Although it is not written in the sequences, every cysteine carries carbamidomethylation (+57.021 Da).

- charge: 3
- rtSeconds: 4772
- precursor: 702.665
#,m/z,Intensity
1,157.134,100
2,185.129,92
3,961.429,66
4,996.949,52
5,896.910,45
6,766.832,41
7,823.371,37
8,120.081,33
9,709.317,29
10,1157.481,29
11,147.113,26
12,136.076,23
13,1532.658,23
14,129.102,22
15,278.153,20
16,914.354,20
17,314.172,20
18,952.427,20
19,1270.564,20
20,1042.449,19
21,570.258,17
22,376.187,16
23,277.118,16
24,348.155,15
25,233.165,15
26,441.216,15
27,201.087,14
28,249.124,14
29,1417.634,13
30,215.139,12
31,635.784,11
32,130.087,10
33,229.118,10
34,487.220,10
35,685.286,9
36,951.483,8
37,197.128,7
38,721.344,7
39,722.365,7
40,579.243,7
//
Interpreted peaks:
157.134: a2
185.129: b2
961.429: y15++
996.949: y16++
896.910: y14++
766.832: y12++
823.371: y13++
120.081: imm F
709.317: y11++
1157.481: y9
147.113: y1
136.076: imm Y
1532.658: y12
129.102: y1-H2O
278.153: y2
914.354: y7
314.172: b3
952.427: y15-H2O++
1270.564: y10
1042.449: y8
570.258: y4
376.187: int(FID)
277.118: y4-NH3++
348.155: int(AEF)
441.216: y3
201.087: int(AE)
1417.634: y11
635.784: y10++
130.087: y1-NH3
229.118: int(ID)
685.286: y5
579.243: y9++
Proposed peptides:
* LAEFIDFLDKNDDEYMK - secure, 99%
PTMs: none
Molecular formula: C95H140N20O32S
Calculated mass: 2104.9663 Da
Matched intensity: 92%
Bonds covered: 15 of 16
Protein's organism: Mus musculus
Stretches of unproven order: N11-D12

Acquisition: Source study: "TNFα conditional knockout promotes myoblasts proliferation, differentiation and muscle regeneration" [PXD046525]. The sample was prepared from Mus musculus. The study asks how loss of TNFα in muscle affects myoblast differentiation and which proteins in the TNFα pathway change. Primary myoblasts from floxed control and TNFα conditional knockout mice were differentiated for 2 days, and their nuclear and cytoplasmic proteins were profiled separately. Sample conditions: material: primary myoblasts; genotype: floxed control (Tnf flox); time: 2 days differentiation; extract: cytoplasmic protein fraction. Digest: trypsin. Tandem mass spectra were obtained on Orbitrap Exploris 480 by means of HCD fragmentation.